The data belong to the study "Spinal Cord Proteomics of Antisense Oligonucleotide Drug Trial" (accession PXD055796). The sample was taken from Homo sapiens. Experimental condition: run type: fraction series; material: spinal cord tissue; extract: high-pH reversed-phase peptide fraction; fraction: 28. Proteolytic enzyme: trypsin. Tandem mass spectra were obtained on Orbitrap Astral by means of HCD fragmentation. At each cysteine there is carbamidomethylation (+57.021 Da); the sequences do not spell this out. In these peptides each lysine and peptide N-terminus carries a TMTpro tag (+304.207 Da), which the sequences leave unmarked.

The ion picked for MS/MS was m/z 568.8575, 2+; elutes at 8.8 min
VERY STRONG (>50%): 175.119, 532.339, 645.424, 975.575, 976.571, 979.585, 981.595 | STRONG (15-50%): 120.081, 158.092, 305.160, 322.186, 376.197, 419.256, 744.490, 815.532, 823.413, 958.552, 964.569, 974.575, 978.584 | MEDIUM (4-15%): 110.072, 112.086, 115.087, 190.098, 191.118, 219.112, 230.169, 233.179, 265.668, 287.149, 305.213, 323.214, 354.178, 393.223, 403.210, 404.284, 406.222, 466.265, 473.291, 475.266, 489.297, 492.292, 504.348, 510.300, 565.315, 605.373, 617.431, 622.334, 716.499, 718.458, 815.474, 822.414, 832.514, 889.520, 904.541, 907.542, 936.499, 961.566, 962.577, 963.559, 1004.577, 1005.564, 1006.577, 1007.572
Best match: NLLVAFR
Assignment confidence: almost certain, 99%
Calculated monoisotopic mass: 1135.7038 Da; Share of listed intensity explained: 38%; Bond coverage: 6 of 6; From protein: MMS19 nucleotide excision repair protein homolog (MMS19, Q96T76); Location: 189-195
Peak annotations:
m/z 112.086: imm. R-NH3
m/z 120.081: imm. F
m/z 158.092: y1-NH3
m/z 175.119: y1
m/z 305.160: y2-NH3
m/z 305.213: tag ion
m/z 322.186: y2
m/z 376.197: y3-NH3
m/z 393.223: y3
m/z 419.256: b1
m/z 475.266: y4-NH3
m/z 492.292: y4
m/z 504.348: a2
m/z 532.339: b2
m/z 605.373: y5
m/z 617.431: a3
m/z 645.424: b3
m/z 716.499: a4
m/z 718.458: y6
m/z 744.490: b4
m/z 815.532: b5